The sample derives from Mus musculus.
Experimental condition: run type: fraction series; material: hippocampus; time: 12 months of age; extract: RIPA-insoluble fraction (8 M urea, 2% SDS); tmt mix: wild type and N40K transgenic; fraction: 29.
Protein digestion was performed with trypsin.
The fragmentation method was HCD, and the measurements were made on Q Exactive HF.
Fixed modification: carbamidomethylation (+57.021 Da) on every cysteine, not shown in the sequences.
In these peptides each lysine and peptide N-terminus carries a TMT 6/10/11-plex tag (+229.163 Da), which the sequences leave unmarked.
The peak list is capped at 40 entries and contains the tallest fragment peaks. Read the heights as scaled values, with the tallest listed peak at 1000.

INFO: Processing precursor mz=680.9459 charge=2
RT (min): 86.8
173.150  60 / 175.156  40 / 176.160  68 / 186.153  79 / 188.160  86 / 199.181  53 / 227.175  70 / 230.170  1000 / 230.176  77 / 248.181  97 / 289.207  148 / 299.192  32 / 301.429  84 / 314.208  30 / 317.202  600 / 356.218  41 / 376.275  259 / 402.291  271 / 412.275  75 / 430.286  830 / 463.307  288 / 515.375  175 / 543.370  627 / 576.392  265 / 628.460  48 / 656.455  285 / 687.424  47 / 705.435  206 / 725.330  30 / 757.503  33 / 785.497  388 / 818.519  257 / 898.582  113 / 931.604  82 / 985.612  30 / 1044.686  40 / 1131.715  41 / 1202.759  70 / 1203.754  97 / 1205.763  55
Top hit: SLIIELSK
Chance of being right: 99%
Chemical formula: C57[13C]8H115N11[15N]2O17
Theoretical neutral mass: 1359.8743 Da
Explained intensity: 87%
Bond coverage: 7 of 7
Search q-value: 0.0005
Species: Mus musculus
Neutral mass: 1359.877 Da
Fragment annotation:
internal-LI-CO: 199.18
internal-LI: 227.18
cleaved tag: 230.17
a1: 289.21
b1: 317.20
internal-IIE: 356.22
y1: 376.28
a2: 402.29
b2-H2O: 412.28
b2: 430.29
y2: 463.31
a3: 515.38
b3: 543.37
y3: 576.39
a4: 628.46
b4: 656.46
y4-H2O: 687.42
y4: 705.44
a5: 757.50
b5: 785.50
y5: 818.52
b6: 898.58
y6: 931.60
b7: 985.61
y7: 1044.69